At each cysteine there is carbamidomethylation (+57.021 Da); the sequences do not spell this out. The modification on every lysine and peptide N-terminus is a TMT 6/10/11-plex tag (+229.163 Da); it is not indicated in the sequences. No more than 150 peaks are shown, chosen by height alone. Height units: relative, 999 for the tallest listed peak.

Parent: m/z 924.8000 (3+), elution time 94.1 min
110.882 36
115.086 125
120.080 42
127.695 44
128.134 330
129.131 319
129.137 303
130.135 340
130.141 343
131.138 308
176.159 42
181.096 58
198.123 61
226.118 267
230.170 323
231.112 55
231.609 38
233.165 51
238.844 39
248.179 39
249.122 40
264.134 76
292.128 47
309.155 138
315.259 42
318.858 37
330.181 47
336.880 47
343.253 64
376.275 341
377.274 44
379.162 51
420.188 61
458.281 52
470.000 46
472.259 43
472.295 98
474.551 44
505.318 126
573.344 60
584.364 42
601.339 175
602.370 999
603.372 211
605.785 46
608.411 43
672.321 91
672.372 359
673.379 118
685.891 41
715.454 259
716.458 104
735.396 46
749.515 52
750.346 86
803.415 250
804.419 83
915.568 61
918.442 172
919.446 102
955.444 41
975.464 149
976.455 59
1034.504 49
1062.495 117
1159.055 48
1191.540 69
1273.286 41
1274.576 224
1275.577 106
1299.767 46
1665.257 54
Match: IEEAMDGSET[+79.9663]PQLFTVLPEK (confidence 0.99)
Molecular formula: C114[13C]8H197N24[15N]2O42PS
Protein's organism: Homo sapiens
Neutral mass: 2771.378 Da
Residues whose order the peaks leave open: T10-F14, T15-V16
Assigned peaks:
120.08  immonium F
128.13  reporter ion
129.13  reporter ion
129.14  reporter ion
130.14  reporter ion
130.14  reporter ion
131.14  reporter ion
198.12  int. PQ-CO
226.12  int. PQ
230.17  cleaved tag
231.11  int. FT-H2O
249.12  int. FT
315.26  a1
343.25  b1
376.28  y1
472.30  b2
505.32  y2
573.34  a3
584.36  y3-H2O
601.34  b3
602.37  y3
603.37  y3 13C
672.37  b4
673.38  b4 13C
715.45  y4
716.46  y4 13C
803.42  b5
804.42  b5 13C
915.57  y6
918.44  b6
919.45  b6 13C
975.46  b7
1034.50  a8
1062.50  b8
1191.54  b9
1274.58  b10-H3PO4
1275.58  b10-H3PO4 13C

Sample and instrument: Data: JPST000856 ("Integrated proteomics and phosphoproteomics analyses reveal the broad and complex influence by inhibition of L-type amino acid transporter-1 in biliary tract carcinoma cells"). Sample source (organism): Homo sapiens. Sample details: strain: KKU-213; material: biliary tract cancer cells; extract: IMAC phosphopeptide enrichment. Digest: trypsin. Spectra were acquired on Q Exactive.